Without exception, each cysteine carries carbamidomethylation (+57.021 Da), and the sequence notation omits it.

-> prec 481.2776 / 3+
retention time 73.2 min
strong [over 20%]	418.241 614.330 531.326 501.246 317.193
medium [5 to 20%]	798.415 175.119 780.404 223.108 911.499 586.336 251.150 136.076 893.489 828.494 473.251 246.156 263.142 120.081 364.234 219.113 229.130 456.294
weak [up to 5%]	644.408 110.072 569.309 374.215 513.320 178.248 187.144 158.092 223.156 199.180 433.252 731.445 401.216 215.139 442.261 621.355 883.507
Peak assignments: imm(H) (110.07) | imm(Y) (136.08) | y1-NH3 (158.09) | y1 (175.12) | internal IT-CO (187.14) | internal IT (215.14) | a2 (223.11) | internal LH-CO (223.16) | y2-NH3 (229.13) | y2 (246.16) | internal LH (251.15) | y3 (317.19) | internal LHI (364.23) | y4-NH3 (401.22) | y4 (418.24) | a4 (473.25) | b4 (501.25) | y5-H2O (513.32) | y5 (531.33) | a5 (586.34) | b5 (614.33) | y6 (644.41) | y7 (731.45) | b7-H2O (780.40) | b7 (798.42) | y8 (828.49) | a8 (883.51) | b8-H2O (893.49) | b8 (911.50)
Hits:
* SYLHIPSIITAAR (0.99)
Formula: C66H108N18O18
Bonds covered: 9 of 12
Precursor neutral mass: 1440.811 Da

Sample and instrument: Species: Moorella thermoacetica ATCC 39073. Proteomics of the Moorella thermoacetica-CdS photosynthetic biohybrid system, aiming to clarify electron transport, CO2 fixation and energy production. Sample conditions: strain: ATCC 39073. Peptides were produced with trypsin as the protease. Acquisition details: instrument Orbitrap Fusion Lumos, fragmentation HCD.